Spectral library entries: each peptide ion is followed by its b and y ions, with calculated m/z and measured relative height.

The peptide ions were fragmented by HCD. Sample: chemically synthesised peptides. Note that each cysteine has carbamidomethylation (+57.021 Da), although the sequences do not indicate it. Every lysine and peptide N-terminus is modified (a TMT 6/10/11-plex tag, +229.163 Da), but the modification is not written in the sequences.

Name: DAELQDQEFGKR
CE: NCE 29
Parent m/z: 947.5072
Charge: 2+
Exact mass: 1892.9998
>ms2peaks
> 175.12 27 (y1)
> 345.20 40 (b1)
> 416.23 13 (b2)
> 497.29 19 (y6^2)
> 532.38 2 (y2)
> 545.28 38 (b3)
> 589.40 7 (y3)
> 618.83 4 (y8^2)
> 658.36 20 (b4)
> 675.37 15 (y9^2)
> 736.47 21 (y4)
> 739.89 3 (y10^2)
> 775.41 100 (y11^2)
> 786.42 13 (b5)
> 860.45 14 (b11^2)
> 865.51 4 (y5)
> 901.45 81 (b6)
> 993.57 67 (y6)
> 1029.51 6 (b7)
> 1108.59 11 (y7)
> 1158.55 13 (b8)
> 1236.65 11 (y8)
> 1305.62 3 (b9)
> 1349.74 12 (y9)
> 1362.64 2 (b10)
> 1478.78 6 (y10)
> 1549.82 13 (y11)
> 1719.90 7 (b11)
//

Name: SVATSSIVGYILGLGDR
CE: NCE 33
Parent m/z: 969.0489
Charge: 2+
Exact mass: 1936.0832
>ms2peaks
> 175.12 100 (y1)
> 317.20 67 (b1)
> 416.27 100 (b2)
> 487.31 67 (b3)
> 588.36 33 (b4)
> 762.42 33 (b6)
> 875.50 67 (b7)
> 963.53 67 (y9)
> 974.57 67 (b8)
> 1062.59 67 (y10)
> 1194.66 33 (b10)
> 1262.71 33 (y12)
> 1349.74 67 (y13)
> 1420.82 33 (b12)
> 1450.79 67 (y14)
> 1521.83 67 (y15)
//

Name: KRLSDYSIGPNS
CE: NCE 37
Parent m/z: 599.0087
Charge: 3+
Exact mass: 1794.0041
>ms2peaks
> 106.05 3 (y1)
> 220.09 7 (y2)
> 317.15 18 (y3)
> 372.27 4 (b2^2)
> 374.17 8 (y4)
> 472.33 2 (b4^2)
> 529.84 82 (b5^2)
> 587.43 1 (b1)
> 611.37 20 (b6^2)
> 654.89 100 (b7^2)
> 711.43 24 (b8^2)
> 739.94 68 (b9^2)
> 845.49 2 (b11^2)
> 1058.67 1 (b5)
> 1308.77 3 (b7)
//

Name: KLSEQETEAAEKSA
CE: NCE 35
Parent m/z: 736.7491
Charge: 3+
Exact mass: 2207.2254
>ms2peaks
> 177.09 2 (y2)
> 294.22 12 (b1^2)
> 332.20 1 (y4^2)
> 350.76 12 (b2^2)
> 394.28 17 (b3^2)
> 458.80 59 (b4^2)
> 522.83 53 (b5^2)
> 534.34 42 (y3)
> 587.35 99 (b6^2)
> 587.43 8 (b1)
> 637.87 55 (b7^2)
> 663.39 43 (y4)
> 700.51 5 (b2)
> 702.39 100 (b8^2)
> 734.42 60 (y5)
> 737.91 69 (b9^2)
> 773.43 29 (b10^2)
> 787.54 4 (b3)
> 805.46 52 (y6)
> 837.95 16 (b11^2)
> 916.59 10 (b4)
> 934.50 25 (y7)
> 1016.58 5 (b12^2)
> 1035.55 28 (y8)
> 1044.65 5 (b5)
> 1164.59 11 (y9)
> 1173.69 5 (b6)
> 1292.65 5 (y10)
> 1403.78 4 (b8)
> 1421.70 3 (y11)
> 1474.82 4 (b9)
> 1508.73 3 (y12)
> 1545.85 2 (b10)
> 1674.90 2 (b11)
//